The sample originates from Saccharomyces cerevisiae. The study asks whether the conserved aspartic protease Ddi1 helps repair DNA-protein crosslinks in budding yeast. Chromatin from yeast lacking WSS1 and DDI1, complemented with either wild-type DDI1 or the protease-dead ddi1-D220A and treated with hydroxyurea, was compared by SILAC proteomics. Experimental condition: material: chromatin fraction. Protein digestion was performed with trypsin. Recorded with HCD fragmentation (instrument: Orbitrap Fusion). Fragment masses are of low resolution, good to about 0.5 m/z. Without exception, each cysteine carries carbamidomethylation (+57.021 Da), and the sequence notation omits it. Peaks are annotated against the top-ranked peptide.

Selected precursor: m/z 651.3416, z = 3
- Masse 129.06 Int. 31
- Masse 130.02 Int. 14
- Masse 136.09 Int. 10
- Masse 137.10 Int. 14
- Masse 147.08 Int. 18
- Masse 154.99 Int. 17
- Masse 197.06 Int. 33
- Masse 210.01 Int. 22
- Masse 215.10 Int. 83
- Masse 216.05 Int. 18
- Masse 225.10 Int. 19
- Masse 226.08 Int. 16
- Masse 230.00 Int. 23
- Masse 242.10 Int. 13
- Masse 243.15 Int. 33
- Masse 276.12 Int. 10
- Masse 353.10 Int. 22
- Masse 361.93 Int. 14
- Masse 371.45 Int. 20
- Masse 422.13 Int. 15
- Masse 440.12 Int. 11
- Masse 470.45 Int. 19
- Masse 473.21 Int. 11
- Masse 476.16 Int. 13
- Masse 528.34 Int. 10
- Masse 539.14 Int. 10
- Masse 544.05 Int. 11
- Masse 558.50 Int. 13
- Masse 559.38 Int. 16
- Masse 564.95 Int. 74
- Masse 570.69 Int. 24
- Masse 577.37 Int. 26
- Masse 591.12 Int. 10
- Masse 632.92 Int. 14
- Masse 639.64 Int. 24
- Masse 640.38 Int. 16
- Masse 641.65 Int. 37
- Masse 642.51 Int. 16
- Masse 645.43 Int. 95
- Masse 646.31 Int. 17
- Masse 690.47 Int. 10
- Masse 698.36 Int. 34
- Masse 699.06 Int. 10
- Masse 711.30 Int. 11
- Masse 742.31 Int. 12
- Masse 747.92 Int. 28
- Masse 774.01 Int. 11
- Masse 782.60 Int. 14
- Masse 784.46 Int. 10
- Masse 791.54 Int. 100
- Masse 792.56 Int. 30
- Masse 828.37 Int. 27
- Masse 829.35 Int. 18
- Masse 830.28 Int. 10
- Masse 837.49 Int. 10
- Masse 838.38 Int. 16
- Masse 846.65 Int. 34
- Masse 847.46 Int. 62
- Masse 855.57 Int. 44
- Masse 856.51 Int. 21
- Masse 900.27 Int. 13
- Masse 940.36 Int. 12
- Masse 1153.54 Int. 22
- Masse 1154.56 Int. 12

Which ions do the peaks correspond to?
y1 147.08
y2 276.12
y4 476.16
y6 742.31
y10 1153.54
y10++ 577.37
y11++ 641.65
y12++ 698.36
y13++ 747.92
y14++ 791.54
b2 243.15
y1-H2O 129.06
y7-H2O 837.49
y15-H2O++ 846.65
b2-H2O 225.10
a2 215.10
y9+++ or b3-H2O 353.10
y14-H2O++ or b7-NH3 782.60
y7 or y15++ 855.57
precursor-H2O+++ 645.43
y10 isotope 1154.56

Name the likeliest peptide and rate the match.
EIQSVNKPNSLHETVEK
Est. probability: 99%

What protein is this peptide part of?
ATPase histone chaperone YTA7 (YTA7, P40340), residues 1281 to 1297.